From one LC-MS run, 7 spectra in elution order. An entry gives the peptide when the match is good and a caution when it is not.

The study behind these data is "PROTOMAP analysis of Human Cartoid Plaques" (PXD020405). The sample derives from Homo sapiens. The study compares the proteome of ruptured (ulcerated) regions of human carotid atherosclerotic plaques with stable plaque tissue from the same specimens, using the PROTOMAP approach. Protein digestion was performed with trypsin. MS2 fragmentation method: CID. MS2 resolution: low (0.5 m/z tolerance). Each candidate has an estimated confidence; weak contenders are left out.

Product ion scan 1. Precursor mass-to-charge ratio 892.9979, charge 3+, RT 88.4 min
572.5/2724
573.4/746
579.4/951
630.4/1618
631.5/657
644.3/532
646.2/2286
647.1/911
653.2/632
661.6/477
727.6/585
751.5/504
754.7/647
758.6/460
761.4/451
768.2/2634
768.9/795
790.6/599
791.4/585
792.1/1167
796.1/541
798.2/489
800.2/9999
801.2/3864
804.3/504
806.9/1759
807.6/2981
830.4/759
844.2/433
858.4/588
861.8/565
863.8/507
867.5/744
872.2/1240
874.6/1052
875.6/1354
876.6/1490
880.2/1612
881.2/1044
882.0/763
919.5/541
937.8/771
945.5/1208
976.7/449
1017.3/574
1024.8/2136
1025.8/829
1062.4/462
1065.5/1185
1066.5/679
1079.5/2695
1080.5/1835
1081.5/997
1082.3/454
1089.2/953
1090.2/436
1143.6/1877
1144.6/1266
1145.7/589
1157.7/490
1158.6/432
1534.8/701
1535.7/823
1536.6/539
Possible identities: unidentified

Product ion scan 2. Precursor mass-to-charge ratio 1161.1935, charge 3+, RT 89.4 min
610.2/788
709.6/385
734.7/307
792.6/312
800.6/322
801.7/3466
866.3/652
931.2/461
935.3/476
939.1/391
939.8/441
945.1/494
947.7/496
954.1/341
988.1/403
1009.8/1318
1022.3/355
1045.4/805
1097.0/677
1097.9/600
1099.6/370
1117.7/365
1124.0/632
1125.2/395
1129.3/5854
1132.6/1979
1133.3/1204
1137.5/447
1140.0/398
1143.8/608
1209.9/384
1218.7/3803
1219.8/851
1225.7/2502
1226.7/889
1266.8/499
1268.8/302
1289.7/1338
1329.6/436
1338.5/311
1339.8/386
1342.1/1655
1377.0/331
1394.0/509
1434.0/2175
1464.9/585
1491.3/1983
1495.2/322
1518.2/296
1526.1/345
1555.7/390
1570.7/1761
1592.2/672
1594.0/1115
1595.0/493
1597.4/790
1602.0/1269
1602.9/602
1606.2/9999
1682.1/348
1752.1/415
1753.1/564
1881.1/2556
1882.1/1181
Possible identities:
  VSWENPSPQEAPAAESAEPSQAPC(pam)SETSEAAPR (confidence 0.35)
Peak identities: 947.7 is y9 | 1218.7 is y11 | 1289.7 is y12 | 709.6 is y13^2+ | 1602.0 is y15 | 801.7 is y15^2+ | 866.3 is y16^2+ | 945.1 is y18^2+ | 1009.8 is y19^2+ | 1045.4 is y20^2+ | 1129.3 is y22^2+ | 1342.1 is y26^2+ | 1434.0 is y28^2+ | 800.6 is b7 | 1225.7 is b11 | 1394.0 is b13 | 1464.9 is b14 | 1594.0 is b15 | 1881.1 is b18 | 1132.6 is b22^2+ | 1219.8 is y11 isotope | 1226.7 is b11 isotope | 1595.0 is b15 isotope | 1602.9 is y15 isotope | 1882.1 is b18 isotope

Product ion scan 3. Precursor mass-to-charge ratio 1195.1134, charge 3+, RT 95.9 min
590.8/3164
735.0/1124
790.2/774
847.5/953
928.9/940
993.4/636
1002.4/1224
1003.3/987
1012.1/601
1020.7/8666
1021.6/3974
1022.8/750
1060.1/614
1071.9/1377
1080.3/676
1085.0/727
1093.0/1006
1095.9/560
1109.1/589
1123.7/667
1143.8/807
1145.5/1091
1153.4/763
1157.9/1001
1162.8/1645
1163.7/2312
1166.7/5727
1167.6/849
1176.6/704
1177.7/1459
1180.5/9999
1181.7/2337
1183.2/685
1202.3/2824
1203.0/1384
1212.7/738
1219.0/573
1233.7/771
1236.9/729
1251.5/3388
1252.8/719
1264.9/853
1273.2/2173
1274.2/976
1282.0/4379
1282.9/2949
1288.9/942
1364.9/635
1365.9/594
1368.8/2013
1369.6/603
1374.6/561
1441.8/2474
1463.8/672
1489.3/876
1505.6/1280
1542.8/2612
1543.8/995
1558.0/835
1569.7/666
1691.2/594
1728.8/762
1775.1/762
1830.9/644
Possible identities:
  C(cam)IDGQC(cam)IC(cam)DDGFTGEDC(cam)SQ(deam)LAC(cam)PSDC(cam)NDQGK (confidence 0.75)
Peak identities: 1020.7 is y9 | 1180.5 is y10 | 590.8 is y10^2+ | 1251.5 is y11 | 1364.9 is y12 | 1071.9 is y19^2+ | 1145.5 is y20^2+ | 1288.9 is y23^2+ | 1505.6 is y26^2+ | 847.5 is b7 | 1441.8 is b12 | 1542.8 is b13 | 1728.8 is b15 | 1166.7 is b20^2+ | 1374.6 is b24^2+ | 1163.7 is y10-17 | 1233.7 is y11-18 | 1002.4 is b17^2+ or y9-18 | 1181.7 is y10 isotope | 1365.9 is y12 isotope | 1543.8 is b13 isotope

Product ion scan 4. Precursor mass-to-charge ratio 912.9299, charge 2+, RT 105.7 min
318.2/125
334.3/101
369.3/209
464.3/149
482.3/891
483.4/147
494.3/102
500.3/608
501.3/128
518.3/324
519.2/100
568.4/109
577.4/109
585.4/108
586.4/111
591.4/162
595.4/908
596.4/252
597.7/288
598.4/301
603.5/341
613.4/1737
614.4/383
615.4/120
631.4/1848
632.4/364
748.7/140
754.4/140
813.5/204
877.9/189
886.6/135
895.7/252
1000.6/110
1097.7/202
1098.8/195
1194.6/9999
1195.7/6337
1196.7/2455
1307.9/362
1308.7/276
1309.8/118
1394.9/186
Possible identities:
  ISETSLPPDMYE(me)C(cam)LR (confidence 0.70)
  ISETSLPPD(me)MYEC(cam)LR (confidence 0.10)
  ISETSLPPDMYEC(cam)LR(me) (confidence 0.05)
Peak identities, taking the likeliest candidate: 591.4 is y4 | 1097.7 is y8 | 1194.6 is y9 | 1307.9 is y10 | 518.3 is b5 | 631.4 is b6 | 500.3 is b5-18 | 613.4 is b6-18 | 603.5 is a6 | 501.3 is b5-18 isotope | 519.2 is b5 isotope | 632.4 is b6 isotope | 1195.7 is y9 isotope | 1308.7 is y10 isotope

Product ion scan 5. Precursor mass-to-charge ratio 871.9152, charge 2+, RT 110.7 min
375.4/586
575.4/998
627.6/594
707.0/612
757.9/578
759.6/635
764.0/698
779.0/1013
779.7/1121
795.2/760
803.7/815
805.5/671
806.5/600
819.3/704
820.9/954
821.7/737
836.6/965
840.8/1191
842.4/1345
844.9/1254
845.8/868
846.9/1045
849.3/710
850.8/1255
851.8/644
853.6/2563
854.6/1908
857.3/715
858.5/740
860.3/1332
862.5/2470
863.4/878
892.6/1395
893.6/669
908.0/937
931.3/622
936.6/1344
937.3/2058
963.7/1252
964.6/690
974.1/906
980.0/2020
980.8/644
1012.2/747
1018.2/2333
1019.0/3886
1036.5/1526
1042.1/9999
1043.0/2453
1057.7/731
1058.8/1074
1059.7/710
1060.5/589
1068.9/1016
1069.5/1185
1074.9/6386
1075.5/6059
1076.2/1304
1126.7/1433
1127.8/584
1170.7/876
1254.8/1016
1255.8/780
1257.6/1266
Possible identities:
  N(deam)IFLQYASTEVDGER (confidence 0.20)
  NIFLQ(deam)YASTEVDGER (confidence 0.05)
Peak identities, taking the likeliest candidate: 575.4 is y5 | 805.5 is y7 | 892.6 is y8 | 963.7 is y9 | 1126.7 is y10 | 1254.8 is y11 | 893.6 is y8 isotope | 964.6 is y9 isotope | 1127.8 is y10 isotope | 1255.8 is y11 isotope

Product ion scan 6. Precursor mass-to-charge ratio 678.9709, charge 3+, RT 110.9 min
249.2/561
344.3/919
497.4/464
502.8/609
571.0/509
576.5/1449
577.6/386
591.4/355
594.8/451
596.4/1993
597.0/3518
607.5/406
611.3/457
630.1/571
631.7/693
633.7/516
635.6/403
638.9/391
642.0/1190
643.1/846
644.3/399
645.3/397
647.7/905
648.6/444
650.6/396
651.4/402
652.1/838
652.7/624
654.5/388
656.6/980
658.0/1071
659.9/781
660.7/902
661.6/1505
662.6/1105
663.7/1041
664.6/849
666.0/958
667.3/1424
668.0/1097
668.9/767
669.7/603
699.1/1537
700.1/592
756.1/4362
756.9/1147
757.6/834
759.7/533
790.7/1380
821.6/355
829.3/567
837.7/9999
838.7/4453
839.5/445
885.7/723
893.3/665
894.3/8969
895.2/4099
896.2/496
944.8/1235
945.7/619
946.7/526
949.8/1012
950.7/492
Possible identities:
  FTIYNNMFC(pam)AGFHEGGR (confidence 0.70)
Peak identities: 502.8 is y9^2+ | 576.5 is y10^2+ | 642.0 is y11^2+ | 699.1 is y12^2+ | 756.1 is y13^2+ | 837.7 is y14^2+ | 894.3 is y15^2+ | 596.4 is y15^3+ | 944.8 is y16^2+ | 249.2 is b2 | 638.9 is b10^2+ | 667.3 is b11^2+ | 344.3 is b3-18

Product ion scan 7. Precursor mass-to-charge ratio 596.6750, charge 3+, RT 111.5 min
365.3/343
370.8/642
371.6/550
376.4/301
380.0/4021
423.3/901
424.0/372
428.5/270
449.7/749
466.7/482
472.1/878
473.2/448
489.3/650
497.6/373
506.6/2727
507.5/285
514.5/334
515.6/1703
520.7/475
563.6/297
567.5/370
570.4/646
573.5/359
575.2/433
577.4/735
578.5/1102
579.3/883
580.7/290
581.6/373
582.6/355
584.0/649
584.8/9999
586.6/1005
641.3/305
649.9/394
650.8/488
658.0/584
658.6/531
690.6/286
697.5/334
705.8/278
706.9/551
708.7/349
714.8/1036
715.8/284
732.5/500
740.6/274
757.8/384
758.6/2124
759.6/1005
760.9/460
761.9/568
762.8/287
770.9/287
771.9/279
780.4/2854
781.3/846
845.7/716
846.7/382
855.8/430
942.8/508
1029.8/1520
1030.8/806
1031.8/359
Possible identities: unidentified